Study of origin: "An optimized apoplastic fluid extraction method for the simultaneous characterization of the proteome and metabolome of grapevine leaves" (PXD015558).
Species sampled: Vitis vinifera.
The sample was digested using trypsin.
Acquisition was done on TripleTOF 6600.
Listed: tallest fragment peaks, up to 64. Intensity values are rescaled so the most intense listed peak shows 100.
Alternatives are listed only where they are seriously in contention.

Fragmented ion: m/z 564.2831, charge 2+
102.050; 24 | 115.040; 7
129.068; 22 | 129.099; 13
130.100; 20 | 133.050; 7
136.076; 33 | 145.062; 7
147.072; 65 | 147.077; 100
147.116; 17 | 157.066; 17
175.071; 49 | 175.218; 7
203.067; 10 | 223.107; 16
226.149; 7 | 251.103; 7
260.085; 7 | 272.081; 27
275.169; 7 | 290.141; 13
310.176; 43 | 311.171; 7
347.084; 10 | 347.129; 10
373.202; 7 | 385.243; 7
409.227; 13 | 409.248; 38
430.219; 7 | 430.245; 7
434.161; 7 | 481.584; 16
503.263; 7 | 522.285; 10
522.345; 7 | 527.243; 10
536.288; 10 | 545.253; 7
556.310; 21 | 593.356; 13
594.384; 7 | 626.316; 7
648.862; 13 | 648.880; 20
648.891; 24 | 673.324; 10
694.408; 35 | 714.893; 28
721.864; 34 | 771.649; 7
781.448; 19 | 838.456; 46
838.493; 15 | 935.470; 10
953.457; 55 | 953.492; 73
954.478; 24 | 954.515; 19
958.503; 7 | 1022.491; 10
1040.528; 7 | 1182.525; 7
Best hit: SSDGSTALVYK (99%)
Chemical formula: C48H78N12O19
Explained intensity: 50%
Neutral mass: 1126.552 Da
Order not shown by the fragments: none
Ion assignments:
- 147.116: y_1
- 310.176: y_2
- 409.248: y_3
- 522.345: y_4
- 593.356: y_5
- 694.408: y_6
- 781.448: y_7
- 838.456: y_8
- 953.492: y_9
- 1040.528: y_10
- 175.071: b_2
- 347.129: b_4
- 434.161: b_5
- 129.099: y_1-H2O
- 935.470: y_9-H2O
- 1022.491: y_10-H2O
- 157.066: b_2-H2O
- 272.081: b_3-H2O
- 147.077: a_2
- 145.062: GS internal
- 203.067: SD internal
- 260.085: SDG internal
- 385.243: TALV internal
- 136.076: imm. Y